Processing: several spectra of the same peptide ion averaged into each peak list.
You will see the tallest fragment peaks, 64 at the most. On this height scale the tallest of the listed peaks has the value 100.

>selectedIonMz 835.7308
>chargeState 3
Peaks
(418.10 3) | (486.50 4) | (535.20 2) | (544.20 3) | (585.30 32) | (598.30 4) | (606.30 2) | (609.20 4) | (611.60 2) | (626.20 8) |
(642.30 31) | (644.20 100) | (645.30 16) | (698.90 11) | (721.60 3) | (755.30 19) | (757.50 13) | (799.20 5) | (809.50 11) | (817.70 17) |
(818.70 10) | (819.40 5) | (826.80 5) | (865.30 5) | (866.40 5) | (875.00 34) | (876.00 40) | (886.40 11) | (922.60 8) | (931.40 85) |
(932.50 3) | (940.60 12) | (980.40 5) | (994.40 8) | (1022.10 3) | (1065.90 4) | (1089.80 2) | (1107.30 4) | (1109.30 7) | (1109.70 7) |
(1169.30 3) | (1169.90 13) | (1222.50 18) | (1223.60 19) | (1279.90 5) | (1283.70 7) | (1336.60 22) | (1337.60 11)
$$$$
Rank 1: VLYSYEPQEINPGEEIPENER (secure, 99%)
PTMs: none
Intensity explained: 76%
Bond coverage: 11 of 20
From protein: Actin cytoskeleton-regulatory complex protein sla1 (sla1, O13736)
Species: Schizosaccharomyces pombe
Order not fixed by the main ion series: V1-S4, P7-Q8, P12-E14, P17-E18, N19-R21
Peak labels:
m/z 644.20: y5
m/z 931.40: b16++
m/z 876.00: y15++
m/z 875.00: b15++
m/z 585.30: y10++
m/z 642.30: y11++
m/z 1336.60: b11
m/z 755.30: b6
m/z 1222.50: b10
m/z 645.30: y5 isotope
m/z 757.50: y6
m/z 940.60: y16++
m/z 886.40: y7
m/z 1337.60: b11 isotope
m/z 698.90: y12++
m/z 922.60: b16-H2O++
m/z 1109.30: b9
m/z 1283.70: y11
m/z 980.40: b8
m/z 598.30: a5
m/z 1169.30: y10
m/z 1022.10: y17++
m/z 418.10: y3

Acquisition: This sample is of Schizosaccharomyces pombe origin. Fragmentation | CID. MS2 resolution: low (0.5 m/z tolerance).